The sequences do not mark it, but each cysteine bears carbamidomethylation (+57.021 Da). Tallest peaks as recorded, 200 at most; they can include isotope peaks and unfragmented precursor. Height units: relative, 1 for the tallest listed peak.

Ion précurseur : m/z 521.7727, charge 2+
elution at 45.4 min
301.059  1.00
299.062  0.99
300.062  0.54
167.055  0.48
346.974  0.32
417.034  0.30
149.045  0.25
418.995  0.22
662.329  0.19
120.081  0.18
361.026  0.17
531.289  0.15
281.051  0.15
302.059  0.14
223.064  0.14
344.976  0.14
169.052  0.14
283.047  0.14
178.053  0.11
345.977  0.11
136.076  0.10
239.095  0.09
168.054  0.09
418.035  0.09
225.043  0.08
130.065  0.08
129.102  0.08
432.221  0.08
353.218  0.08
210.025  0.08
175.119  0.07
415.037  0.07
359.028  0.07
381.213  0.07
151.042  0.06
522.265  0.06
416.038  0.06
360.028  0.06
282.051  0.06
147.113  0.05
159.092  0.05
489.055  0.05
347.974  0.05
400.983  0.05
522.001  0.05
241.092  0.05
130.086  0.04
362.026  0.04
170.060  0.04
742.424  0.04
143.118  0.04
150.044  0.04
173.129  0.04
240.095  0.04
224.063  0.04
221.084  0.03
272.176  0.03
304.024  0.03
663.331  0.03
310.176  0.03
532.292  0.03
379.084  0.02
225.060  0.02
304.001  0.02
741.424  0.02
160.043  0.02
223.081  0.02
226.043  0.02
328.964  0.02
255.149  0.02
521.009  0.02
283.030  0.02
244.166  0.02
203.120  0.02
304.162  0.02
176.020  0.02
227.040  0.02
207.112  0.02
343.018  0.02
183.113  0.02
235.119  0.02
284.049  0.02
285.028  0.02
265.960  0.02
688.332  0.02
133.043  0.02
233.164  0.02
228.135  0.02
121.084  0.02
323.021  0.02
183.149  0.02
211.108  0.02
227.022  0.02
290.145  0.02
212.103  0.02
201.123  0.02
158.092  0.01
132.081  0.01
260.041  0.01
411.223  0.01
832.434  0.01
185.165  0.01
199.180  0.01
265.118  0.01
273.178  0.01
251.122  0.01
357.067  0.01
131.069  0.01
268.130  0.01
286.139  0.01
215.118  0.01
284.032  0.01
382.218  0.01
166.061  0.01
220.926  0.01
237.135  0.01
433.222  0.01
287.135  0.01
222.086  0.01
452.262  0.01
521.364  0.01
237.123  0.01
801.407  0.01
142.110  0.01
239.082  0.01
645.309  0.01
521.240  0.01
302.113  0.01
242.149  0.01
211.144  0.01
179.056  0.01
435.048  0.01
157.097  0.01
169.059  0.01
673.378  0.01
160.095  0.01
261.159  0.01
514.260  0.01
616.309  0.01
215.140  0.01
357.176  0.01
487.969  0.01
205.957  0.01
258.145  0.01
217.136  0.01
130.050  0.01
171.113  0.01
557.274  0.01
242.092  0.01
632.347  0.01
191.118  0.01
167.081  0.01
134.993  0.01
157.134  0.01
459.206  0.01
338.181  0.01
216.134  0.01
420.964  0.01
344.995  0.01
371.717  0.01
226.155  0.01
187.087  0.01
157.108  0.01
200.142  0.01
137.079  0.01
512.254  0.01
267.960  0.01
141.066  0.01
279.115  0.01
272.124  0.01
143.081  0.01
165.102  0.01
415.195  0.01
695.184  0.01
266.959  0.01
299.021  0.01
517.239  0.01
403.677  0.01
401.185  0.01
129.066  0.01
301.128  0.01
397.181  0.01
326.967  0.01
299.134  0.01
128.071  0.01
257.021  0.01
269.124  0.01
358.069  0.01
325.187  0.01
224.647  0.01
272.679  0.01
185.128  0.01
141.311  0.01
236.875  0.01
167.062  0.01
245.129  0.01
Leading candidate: (pyro)-QVGLMVQER
Certainty: 0.90
Elemental formula: C44H75N13O14S
Protein match: Alpha-aminoadipic semialdehyde dehydrogenase (ALDH7A1, P49419)
Species: Homo sapiens
Annotation:
ion	m/z
y5	662.329
y4	531.289
y3	432.221
a4	353.218
y1	175.119
b4	381.213
y5 isotope	663.331
y4 isotope	532.292
y2	304.162
a2	183.113
b2	211.108
y1-17	158.092
y7	832.434
b3	268.130
b4 isotope	382.218
y3 isotope	433.222
y2-17	287.135
y5-17	645.309
y4-17	514.260
y1-18	157.108
b5	512.254
y3-17	415.195

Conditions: In terms of species, the sample is from Homo sapiens. Sample conditions: material: oocyte (single cell); time: germinal vesicle stage; treatment: none (immature). Proteolytic enzyme: trypsin. Instrument used: Q Exactive HF. Fragmentation used: HCD.